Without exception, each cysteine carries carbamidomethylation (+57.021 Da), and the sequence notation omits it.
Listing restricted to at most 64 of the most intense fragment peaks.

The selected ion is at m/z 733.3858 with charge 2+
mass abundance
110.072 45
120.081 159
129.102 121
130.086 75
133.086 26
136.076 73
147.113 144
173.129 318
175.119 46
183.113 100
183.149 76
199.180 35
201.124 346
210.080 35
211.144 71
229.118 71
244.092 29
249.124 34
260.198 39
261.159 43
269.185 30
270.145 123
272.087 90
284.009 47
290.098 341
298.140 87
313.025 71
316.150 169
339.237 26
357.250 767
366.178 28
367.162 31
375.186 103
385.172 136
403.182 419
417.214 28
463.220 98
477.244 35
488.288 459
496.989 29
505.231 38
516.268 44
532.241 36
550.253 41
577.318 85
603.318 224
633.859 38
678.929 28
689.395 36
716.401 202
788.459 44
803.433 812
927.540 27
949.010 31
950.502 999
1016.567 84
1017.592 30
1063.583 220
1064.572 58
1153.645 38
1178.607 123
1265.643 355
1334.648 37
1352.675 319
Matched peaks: 147.113 [y1+ +K]; 260.198 [y2+ +L]; 357.250 [y3+ +P]; 488.288 [y4+ +M]; 603.318 [y5+ +D]; 716.401 [y6+ +L]; 803.433 [y7+ +S]; 950.502 [y8+ +F]; 1063.583 [y9+ +L]; 1178.607 [y10+ +D]; 1265.643 [y11+ +S]; 1352.675 [y12+ +S]; 201.124 [b2+ +IS]; 403.182 [b4+ +SD]; 516.268 [b5+ +L]; 129.102 [y1-H2O+]; 130.086 [y1-NH3+]; 339.237 [y3-H2O+]; 183.113 [b2-H2O+]; 270.145 [b3-H2O+]; 385.172 [b4-H2O+]; 173.129 [a2+]; 375.186 [a4+]; 183.149 [internal-PL-CO]; 211.144 [internal-PL]; 229.118 [internal-DL]; 261.159 [internal-LF]; 272.087 [internal-SSD-H2O]; 290.098 [internal-SSD]; 298.140 [internal-SDL-H2O]; 316.150 [internal-SDL]; 463.220 [internal-SDLF]; 120.081 [imm F]
Leading candidate: ISSDLFSLDMPLK [99%]
Mods: none
Molecular formula: C66H108N14O21S
Calculated mass: 1464.7534 Da
Backbone bonds with an ion: 12 of 12
Precursor neutral mass: 1464.757 Da
Order not shown by the fragments: none

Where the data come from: This sample is of Homo sapiens origin. Fragmented by HCD.